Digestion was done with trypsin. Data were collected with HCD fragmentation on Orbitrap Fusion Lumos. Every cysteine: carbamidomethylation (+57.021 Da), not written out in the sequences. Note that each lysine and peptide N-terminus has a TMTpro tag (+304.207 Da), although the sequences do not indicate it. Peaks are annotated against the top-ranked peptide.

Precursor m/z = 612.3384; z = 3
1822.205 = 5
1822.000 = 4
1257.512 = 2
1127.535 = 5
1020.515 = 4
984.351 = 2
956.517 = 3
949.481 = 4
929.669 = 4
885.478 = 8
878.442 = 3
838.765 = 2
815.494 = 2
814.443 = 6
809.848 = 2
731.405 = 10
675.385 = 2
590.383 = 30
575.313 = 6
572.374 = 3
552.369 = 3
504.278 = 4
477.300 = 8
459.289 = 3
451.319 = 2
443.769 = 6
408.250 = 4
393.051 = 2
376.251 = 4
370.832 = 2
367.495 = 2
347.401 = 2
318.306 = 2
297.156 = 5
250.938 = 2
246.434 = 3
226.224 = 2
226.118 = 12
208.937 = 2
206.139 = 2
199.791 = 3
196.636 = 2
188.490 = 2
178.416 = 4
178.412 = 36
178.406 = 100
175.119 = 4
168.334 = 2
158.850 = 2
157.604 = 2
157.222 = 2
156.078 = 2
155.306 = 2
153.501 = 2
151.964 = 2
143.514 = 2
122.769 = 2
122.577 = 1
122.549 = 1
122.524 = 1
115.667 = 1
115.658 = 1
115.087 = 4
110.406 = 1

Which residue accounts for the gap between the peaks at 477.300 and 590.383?
Gap 113.083: leucine or isoleucine (L/I), residue mass 113.084.

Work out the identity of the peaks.
175.119,y1 +R
504.278,y4 +TVE
575.313,y5 +A
731.405,y7 +GV
878.442,y8 +M(+15.99)
949.481,y9 +A
1020.515,y10 +A
376.251,b1 +A
477.300,b2 +T
590.383,b3 +L
815.494,b5 +PQ
814.443,y8-64
885.478,y9-64
956.517,y10-64
459.289,b2-18
572.374,b3-18
297.156,PQA internal

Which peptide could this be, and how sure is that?
1. ATLPQAAM(+15.99)GVATVER (confidence 0.99)

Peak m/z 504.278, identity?
You are looking at y4 at m/z 504.278, which corresponds to the last 4 residues (TVER), charge 1+.

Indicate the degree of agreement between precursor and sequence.
That is an error of -0.5 ppm, since the calculated m/z is 612.3387.

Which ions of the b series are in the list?
b1, b2, b3 and b5.